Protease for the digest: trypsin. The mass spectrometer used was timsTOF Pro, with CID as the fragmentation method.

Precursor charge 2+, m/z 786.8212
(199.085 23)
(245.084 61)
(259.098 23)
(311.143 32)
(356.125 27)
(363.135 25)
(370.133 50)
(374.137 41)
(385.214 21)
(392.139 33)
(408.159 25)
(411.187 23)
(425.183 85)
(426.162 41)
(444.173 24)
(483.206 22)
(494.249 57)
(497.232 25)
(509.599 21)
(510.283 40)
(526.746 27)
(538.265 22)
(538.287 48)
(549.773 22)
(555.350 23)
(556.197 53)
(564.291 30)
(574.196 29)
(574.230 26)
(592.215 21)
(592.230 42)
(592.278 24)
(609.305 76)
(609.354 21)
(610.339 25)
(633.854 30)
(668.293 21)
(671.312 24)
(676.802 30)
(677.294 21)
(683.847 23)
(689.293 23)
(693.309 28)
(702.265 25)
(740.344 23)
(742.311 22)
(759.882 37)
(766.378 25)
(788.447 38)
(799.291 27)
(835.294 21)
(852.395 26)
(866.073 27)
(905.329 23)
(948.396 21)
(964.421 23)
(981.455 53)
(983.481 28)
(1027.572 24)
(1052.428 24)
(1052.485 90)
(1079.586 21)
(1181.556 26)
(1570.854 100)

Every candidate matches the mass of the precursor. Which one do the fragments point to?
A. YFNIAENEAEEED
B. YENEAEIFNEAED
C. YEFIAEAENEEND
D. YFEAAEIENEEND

Choose A, YFNIAENEAEEED.

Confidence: 0.99
Fragment annotation: [(311.143, "b2"), (392.139, "y3"), (408.159, "b3-NH3"), (425.183, "b3"), (444.173, "AENE internal"), (538.265, "b4"), (574.196, "y5-H2O"), (592.215, "y5"), (592.278, "b5-NH3"), (609.305, "b5"), (835.294, "y7"), (852.395, "b7"), (964.421, "b8-NH3"), (981.455, "b8"), (1052.485, "b9")]